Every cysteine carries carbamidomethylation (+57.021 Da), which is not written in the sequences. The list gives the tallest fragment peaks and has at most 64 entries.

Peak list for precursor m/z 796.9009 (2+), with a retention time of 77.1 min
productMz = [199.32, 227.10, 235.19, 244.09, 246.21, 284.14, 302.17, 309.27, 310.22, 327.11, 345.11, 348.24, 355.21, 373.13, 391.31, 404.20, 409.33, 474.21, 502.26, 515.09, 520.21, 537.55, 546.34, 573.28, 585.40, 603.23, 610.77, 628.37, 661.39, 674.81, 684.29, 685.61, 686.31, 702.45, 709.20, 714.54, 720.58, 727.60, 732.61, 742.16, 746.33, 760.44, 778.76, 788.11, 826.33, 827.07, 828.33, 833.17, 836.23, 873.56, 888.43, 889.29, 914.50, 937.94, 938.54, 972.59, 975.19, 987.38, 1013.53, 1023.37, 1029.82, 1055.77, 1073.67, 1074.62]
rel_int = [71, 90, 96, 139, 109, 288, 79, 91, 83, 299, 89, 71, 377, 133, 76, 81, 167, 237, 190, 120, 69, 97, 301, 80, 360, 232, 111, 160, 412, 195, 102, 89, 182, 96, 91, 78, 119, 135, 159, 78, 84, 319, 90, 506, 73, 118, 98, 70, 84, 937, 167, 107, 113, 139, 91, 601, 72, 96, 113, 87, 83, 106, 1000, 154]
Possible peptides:
1. EN[Deamidated]GAFTVLVDHYVK, probability 98%
Mods: deamidation on N2
Intensity explained: 58%
Backbone bonds with an ion: 11 of 13
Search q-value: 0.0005
Protein: Isoleucine--tRNA ligase, cytoplasmic (Iars1, Q8BU30)
Residues: 301-314
Species: Mus musculus
Fragment matches: b2-H2O at 227.10, y2 at 246.21, b3-H2O at 284.14, b3 at 302.17, a4 at 345.11, b4-H2O at 355.21, b4 at 373.13, y3-H2O at 391.31, y3 at 409.33, b5-H2O at 502.26, b5 at 520.21, y9²⁺ at 537.55, y4 at 546.34, b6-H2O at 603.23, y5 at 661.39, b7-H2O at 702.45, y13²⁺ at 732.61, y6 at 760.44, precursor-H2O²⁺ at 788.11, y7 at 873.56, b9-H2O at 914.50, y8 at 972.59, y9 at 1073.67, y9 iso1 at 1074.62

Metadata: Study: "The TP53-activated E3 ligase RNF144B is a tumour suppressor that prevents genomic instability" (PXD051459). Species: Mus musculus. Sample conditions: material: oncogene-expressing (E1A, HRas G12V) mouse embryonic fibroblasts; genotype: Rnf144b knockdown (shRNA); medium: DMEM with 10% FBS. Digestion enzyme: trypsin. Spectra were acquired by HCD fragmentation; the instrument was Orbitrap Eclipse. Fragments were measured at unit resolution, so match them within 0.5 m/z.